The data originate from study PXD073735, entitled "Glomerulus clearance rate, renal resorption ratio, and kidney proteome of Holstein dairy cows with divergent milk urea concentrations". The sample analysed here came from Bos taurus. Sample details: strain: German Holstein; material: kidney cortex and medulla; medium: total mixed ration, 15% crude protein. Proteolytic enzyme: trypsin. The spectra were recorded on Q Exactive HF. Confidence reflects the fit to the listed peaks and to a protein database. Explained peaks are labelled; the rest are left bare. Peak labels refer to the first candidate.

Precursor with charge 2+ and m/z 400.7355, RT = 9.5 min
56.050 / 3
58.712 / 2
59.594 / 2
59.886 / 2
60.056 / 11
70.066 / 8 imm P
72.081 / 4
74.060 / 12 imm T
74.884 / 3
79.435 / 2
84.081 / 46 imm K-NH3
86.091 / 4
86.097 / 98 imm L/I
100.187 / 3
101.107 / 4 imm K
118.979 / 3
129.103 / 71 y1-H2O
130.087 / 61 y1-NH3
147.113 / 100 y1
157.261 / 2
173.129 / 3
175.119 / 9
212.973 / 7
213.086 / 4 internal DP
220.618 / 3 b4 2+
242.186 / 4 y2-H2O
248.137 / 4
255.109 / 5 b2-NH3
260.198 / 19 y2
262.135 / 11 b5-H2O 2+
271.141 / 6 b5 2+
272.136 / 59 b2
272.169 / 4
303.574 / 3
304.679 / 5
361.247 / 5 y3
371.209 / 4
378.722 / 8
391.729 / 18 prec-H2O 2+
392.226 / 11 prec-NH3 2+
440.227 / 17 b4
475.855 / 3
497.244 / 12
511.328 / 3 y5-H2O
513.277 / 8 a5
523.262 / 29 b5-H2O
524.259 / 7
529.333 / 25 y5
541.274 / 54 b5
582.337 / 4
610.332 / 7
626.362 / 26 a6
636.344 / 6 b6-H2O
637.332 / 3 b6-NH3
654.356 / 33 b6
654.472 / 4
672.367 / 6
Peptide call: RDPATLK
Confidence: probable, 90%
Calculated monoisotopic mass: 799.4552 Da | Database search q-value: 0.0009 | Organism: Bos taurus | Order not shown by the fragments: R1-D2, P3-A4